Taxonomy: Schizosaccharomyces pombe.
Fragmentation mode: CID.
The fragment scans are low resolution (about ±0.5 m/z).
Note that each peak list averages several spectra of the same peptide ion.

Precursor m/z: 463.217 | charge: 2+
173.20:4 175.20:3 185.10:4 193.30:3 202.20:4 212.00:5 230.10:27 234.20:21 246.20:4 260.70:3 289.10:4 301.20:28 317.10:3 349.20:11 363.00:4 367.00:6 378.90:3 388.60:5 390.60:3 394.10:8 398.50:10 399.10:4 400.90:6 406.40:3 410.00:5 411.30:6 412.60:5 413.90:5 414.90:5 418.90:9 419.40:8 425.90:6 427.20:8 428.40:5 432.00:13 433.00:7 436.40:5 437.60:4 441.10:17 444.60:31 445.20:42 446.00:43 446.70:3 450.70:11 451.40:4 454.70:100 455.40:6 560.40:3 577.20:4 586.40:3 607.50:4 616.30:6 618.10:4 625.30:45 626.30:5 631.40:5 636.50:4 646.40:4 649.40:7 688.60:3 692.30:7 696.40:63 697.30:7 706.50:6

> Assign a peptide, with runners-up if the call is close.
#1 NDAYIDSK	0.95

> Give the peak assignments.
- y2, 234.20
- y3, 349.20
- y5, 625.30
- y6, 696.40
- b2, 230.10
- b3, 301.20
- b5, 577.20
- b6, 692.30
- b2-H2O, 212.00
- a2, 202.20
- p-H2O++, 454.70
- y5 isotope, 626.30
- y6 isotope, 697.30

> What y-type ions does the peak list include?
y2, y3, y5 and y6.